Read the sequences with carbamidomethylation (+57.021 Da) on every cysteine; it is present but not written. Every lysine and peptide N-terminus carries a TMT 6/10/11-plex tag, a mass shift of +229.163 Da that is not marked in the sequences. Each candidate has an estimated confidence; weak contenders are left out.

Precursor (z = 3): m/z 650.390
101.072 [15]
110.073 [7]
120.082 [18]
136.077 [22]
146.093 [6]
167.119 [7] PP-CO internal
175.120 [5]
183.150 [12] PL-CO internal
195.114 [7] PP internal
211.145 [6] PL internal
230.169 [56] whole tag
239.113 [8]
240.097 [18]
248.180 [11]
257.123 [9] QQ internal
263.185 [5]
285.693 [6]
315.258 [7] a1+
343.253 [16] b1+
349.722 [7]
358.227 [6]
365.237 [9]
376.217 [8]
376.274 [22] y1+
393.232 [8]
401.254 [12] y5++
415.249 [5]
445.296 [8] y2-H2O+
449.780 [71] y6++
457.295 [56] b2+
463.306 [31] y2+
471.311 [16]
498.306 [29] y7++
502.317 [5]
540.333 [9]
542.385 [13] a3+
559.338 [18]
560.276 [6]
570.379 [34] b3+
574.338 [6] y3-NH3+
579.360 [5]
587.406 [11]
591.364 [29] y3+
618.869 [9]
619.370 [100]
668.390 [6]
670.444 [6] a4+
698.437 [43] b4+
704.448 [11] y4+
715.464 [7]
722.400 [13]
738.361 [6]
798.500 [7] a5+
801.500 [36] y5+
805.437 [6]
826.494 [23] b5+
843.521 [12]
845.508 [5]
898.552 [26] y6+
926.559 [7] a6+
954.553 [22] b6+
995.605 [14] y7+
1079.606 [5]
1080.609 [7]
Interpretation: INLQQQPPPLQSK (prob. 99%)
Formula: C82[13C]8H151N21[15N]2O24
Calculated monoisotopic mass: 1948.1511 Da
Share of listed intensity explained: 60%
Backbone bonds with an ion: 12 of 12
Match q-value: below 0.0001
Protein match: TOX high mobility group box family member 4 (Tox4, Q8BU11)
Observed mass: 1948.148 Da

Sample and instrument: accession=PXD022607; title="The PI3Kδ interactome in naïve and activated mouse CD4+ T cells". Organism of origin: Mus musculus. Recorded for this sample: material: CD4+ T cell blasts; extract: streptavidin affinity purification; mixed: p110δ-AviTag vs control pull-down, unstimulated vs TCR-stimulated. Protease used: trypsin. Acquisition: HCD on Q Exactive Plus.